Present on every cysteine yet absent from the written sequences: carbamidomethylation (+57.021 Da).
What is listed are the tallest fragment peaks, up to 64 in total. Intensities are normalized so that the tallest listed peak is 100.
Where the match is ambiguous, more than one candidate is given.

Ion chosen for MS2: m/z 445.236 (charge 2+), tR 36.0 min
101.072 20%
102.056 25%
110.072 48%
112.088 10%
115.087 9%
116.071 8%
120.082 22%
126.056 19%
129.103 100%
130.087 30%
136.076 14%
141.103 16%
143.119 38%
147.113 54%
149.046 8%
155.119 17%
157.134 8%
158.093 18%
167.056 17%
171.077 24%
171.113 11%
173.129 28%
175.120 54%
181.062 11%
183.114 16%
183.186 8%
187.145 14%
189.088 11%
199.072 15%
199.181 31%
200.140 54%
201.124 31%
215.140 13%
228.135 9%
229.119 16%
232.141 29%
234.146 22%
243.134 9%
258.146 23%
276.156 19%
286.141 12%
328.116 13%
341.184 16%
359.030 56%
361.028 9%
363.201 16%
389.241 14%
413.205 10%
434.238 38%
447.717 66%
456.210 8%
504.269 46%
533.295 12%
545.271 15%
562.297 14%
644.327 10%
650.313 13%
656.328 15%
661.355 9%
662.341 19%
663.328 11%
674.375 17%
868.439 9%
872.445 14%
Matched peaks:
129.103,y1-18
200.140,a2
147.113,y1
130.087,y1-17
102.056,Imm-E
258.146,y5-18^2
234.146,y2
662.341,y6
656.328,b6
533.295,y5
644.327,y6-18
228.135,b2
Shortlist:
1. NIEGELSK (firm, 98%)
Modified residues: none
Formula: C37H64N10O15
Calculated monoisotopic mass: 888.4553 Da
Backbone bonds with an ion: 4 of 7
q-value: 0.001
Source protein: Aldehyde dehydrogenase domain-containing protein (CAALFM_CR04870CA, A0A1D8PSW6)

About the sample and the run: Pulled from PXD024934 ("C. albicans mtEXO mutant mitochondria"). Origin (species): Candida albicans. The sample: material: isolated mitochondria; extract: FASP trypsin digest. The digestion used trypsin. Setup: LTQ Orbitrap Elite, HCD.